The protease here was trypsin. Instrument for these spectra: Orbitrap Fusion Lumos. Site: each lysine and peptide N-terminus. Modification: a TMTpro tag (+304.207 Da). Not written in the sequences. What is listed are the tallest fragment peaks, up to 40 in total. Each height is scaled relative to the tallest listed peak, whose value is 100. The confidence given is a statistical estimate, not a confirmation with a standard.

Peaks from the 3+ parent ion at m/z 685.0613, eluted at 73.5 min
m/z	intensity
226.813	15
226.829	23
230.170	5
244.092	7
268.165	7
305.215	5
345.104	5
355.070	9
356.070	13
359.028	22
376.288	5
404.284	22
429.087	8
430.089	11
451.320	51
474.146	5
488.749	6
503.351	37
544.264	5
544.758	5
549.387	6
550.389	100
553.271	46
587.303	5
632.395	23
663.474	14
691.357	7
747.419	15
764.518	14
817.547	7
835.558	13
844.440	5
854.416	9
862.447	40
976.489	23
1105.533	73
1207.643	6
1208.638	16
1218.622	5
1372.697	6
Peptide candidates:
- VVEDDNEIATIVK (very high, 99%)
Formula: C78[13C]14H155N17[15N]4O30
Mass error: +1.0 ppm
Bond coverage: 12 of 12
Protein: Two component response regulator (ragA, Q6MHZ0)
Protein's organism: Bdellovibrio bacteriovorus
Cleavage: one end was not made by the enzyme
Matched peaks:
- y2, 550.389
- b7, 1105.533
- y1, 451.320
- b5, 862.447
- b2, 503.351
- b6, 976.489
- b3, 632.395
- b1, 404.284
- b4, 747.419
- y4, 764.518
- y3, 663.474
- y5, 835.558
- int(NE), 244.092
- y5-18, 817.547
- b10-18, 1372.697
- b5-18, 844.440
- int(EDDN), 474.146
- b8, 1218.622
- cleaved tag, 305.215
- a1, 376.288
- int(DDN), 345.104